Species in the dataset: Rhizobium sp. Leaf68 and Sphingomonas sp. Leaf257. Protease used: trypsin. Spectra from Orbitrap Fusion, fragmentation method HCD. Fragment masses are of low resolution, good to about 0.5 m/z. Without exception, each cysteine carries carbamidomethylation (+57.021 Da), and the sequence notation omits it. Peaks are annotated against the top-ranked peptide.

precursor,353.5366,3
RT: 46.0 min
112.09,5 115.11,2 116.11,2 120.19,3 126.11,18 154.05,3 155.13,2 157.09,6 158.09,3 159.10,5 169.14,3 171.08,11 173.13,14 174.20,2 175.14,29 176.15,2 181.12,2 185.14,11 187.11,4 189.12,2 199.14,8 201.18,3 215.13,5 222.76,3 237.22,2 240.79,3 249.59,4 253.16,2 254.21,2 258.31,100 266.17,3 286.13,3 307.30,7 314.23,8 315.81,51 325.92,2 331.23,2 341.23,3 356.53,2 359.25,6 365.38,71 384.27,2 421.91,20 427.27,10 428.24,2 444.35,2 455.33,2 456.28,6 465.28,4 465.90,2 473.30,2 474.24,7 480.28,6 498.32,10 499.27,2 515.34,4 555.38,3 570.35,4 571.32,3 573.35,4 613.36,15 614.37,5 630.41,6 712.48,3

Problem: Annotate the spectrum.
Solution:
175.14  y1 +R
331.23  y2 +R
444.35  y3 +I
515.34  y4 +A
258.31  y4 2+
630.41  y5 +D
315.81  y5 2+
365.38  y6 2+ +V
421.91  y7 2+ +L
465.28  y8 2+ +S
427.27  y3-NH3
498.32  y4-NH3
613.36  y5-NH3
428.24  y3-NH3 13C
499.27  y4-NH3 13C
614.37  y5-NH3 13C

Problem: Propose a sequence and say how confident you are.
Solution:
1. ESLVDAIRR	firm

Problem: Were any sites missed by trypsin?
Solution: 1 missed: after R8.